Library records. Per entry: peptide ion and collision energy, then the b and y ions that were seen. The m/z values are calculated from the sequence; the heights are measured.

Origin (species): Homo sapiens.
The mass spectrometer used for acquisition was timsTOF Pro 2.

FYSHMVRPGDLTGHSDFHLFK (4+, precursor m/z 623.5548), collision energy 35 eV
```text
294.181=45 [y2]
407.265=32 [y3]
515.759=72 [y8++]
544.270=100 [y9++]
544.324=39 [y4]
651.336=44 [y11++]
666.270=17 [b5]
691.393=32 [y5]
731.351=50 [b13++]
806.420=54 [y6]
893.452=80 [y7]
900.910=77 [b16++]
921.440=42 [b7]
978.991=72 [y17++]
1018.493=54 [b8]
1087.532=32 [y9]
1188.580=53 [y10]
1301.664=28 [y11]
```

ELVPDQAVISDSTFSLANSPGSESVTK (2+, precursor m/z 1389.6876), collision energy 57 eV
```text
434.261=100 [y4]
753.378=63 [b7]
804.410=47 [y8]
852.446=57 [b8]
891.442=54 [y9]
965.530=51 [b9]
1005.485=82 [y10]
1167.589=10 [b11]
1276.638=45 [y13]
```

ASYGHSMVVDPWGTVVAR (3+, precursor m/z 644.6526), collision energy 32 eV
```text
246.156=16 [y2]
302.130=17 [b6++]
345.224=18 [y3]
367.650=6 [b7++]
417.184=15 [b8++]
443.251=18 [y8++]
444.293=16 [y4]
466.718=28 [b9++]
500.764=37 [y9++]
516.220=36 [b5]
524.232=45 [b10++]
545.341=63 [y5]
572.758=16 [b11++]
602.362=100 [y6]
603.252=26 [b6]
665.798=11 [b12++]
694.309=14 [b13++]
734.293=27 [b7]
744.832=17 [b14++]
788.441=99 [y7]
833.361=99 [b8]
843.901=16 [b16++]
885.494=53 [y8]
887.441=16 [y16++]
930.957=12 [y17++]
932.429=37 [b9]
1000.521=49 [y9]
1047.456=75 [b10]
1099.589=8 [y10]
1144.509=20 [b11]
1330.589=5 [b12]
```

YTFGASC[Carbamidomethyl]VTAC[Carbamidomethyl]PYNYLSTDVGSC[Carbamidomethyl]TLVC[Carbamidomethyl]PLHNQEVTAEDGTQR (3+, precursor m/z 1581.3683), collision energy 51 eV
```text
461.247=23 [y4]
627.277=60 [b6]
776.353=55 [y7]
886.376=41 [b8]
1208.055=47 [y21++]
1218.492=21 [b11]
1286.100=100 [y23++]
```